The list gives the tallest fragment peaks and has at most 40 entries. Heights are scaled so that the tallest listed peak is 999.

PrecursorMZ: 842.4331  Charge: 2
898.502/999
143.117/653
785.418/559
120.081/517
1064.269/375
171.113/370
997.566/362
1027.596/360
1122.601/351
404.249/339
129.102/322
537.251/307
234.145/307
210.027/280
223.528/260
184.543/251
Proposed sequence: GLGDTDQVLAYFAVSK 90%
Mods: none; Molecular formula: C76H118N18O25; Theoretical neutral mass: 1682.8516 Da; Precursor error: +0.1 ppm; Share of listed intensity explained: 67%; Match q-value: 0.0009; Residues whose order the peaks leave open: G1-L2, G3-Q7, A10-F12, A13-V14, S15-K16
Peak annotations:
898.502/999 "y8"
143.117/653 "a2"
785.418/559 "y7"
120.081/517 "immonium F"
1064.269/375 "?"
171.113/370 "b2"
997.566/362 "y9"
1027.596/360 "?"
1122.601/351 "?"
404.249/339 "y4"
129.102/322 "y1-H2O"
537.251/307 "?"
234.145/307 "y2"
210.027/280 "?"
223.528/260 "?"
184.543/251 "?"

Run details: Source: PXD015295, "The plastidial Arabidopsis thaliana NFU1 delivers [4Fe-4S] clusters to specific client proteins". This one is from Arabidopsis thaliana. Anti-GFP co-immunoprecipitation from 14-day-old Arabidopsis seedlings; LC-MS/MS on a Q Exactive Plus with HCD fragmentation. Sample details: material: seedlings; time: 14 days; extract: anti-GFP co-immunoprecipitate. Enzyme used for proteolysis: trypsin. Fragments with a clear isotope pattern were recalculated as singly charged ions.